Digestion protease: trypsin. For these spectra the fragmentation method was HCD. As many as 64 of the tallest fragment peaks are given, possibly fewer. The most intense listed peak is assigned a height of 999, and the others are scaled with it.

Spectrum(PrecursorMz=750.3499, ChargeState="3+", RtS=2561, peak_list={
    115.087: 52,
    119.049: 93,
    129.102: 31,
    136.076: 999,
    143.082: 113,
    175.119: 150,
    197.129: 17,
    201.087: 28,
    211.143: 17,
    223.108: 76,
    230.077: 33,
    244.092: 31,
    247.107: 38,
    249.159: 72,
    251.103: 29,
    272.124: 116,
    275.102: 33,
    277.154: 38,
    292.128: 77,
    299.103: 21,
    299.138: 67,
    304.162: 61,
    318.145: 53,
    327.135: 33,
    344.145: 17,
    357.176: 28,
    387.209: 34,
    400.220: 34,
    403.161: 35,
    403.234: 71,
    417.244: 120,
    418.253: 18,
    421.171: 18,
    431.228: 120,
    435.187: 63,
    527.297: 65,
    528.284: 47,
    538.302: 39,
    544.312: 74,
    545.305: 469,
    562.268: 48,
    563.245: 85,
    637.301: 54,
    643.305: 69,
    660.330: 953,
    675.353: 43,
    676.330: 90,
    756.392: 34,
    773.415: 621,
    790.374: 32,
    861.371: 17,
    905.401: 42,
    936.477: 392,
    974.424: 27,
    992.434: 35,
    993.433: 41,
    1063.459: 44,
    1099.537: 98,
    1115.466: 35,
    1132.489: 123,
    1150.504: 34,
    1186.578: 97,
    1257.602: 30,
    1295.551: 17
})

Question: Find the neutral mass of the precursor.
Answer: From (m/z − 1.00728) × 3 we get 2248.028 Da.

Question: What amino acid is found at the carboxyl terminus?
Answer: Arginine, i.e. R.

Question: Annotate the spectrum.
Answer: 175.12 y1+ +R, 304.16 y2+ +E, 417.24 y3+ +L, 545.31 y4+ +Q, 660.33 y5+ +N[Deamidated], 773.42 y6+ +L, 387.21 y6++, 936.48 y7+ +Y, 1099.54 y8+ +Y, 1186.58 y9+ +S, 1257.60 y10+ +A, 143.08 b2+ +AA, 272.12 b3+ +E, 435.19 b4+ +Y, 563.25 b5+ +Q, 676.33 b6+ +L, 790.37 b7+ +N, 905.40 b8+ +D, 992.43 b9+ +S, 1063.46 b10+ +A, 1150.50 b11+ +S, 400.22 y3-NH3+, 527.30 y4-H2O+, 643.31 y5-NH3+, 756.39 y6-NH3+, 974.42 b9-H2O+, 1132.49 b11-H2O+, 1295.55 b12-H2O+, 115.09 a2+, 201.09 internal AE, 223.11 internal SY-CO, 230.08 internal ND, 244.09 internal N[Deamidated]Q, 249.16 internal YL-CO, 251.10 internal SY, 277.15 internal YL, 292.13 internal YQ, 299.14 internal YY-CO, 327.14 internal YY, 357.18 internal LN[Deamidated]Q, 403.16 internal EYQ-H2O, 421.17 internal EYQ, 136.08 imm Y, 993.43 b9+ isotope

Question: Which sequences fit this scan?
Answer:
1) AAEYQLNDSASYYLN[Deamidated]QLER - 98%

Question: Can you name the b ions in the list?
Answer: b2, b3, b4, b5, b6, b7, b8, b9, b10 and b11.